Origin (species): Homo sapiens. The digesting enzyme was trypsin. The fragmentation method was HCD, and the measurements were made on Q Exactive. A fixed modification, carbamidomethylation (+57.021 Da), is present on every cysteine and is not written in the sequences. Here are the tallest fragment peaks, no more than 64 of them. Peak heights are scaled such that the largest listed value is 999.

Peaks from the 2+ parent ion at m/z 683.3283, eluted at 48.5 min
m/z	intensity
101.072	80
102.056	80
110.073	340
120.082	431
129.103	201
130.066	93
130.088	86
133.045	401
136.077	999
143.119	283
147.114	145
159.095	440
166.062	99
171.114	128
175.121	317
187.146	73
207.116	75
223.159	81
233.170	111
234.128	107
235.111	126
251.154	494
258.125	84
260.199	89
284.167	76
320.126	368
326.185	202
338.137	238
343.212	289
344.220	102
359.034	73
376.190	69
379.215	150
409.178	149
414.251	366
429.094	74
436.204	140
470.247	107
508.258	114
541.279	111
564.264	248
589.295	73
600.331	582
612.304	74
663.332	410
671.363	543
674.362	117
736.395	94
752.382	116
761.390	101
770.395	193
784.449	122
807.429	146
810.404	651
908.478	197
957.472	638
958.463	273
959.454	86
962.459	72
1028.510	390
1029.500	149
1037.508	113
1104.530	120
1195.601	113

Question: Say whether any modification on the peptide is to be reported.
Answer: Modifications to report: none.

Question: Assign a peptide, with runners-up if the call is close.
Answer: SSYAFFVQTCR, almost certain

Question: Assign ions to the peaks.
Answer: 136.077 is immonium Y, 810.404 is y6, 957.472 is y7, 120.082 is immonium F, 663.332 is y5, 133.045 is immonium C(cam), 1028.510 is y8, 320.126 is b3-H2O, 175.121 is y1, 564.264 is y4, 338.137 is b3, 409.178 is b4, 436.204 is y3, 101.072 is immonium Q

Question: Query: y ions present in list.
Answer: y1, y3, y4, y5, y6, y7 and y8.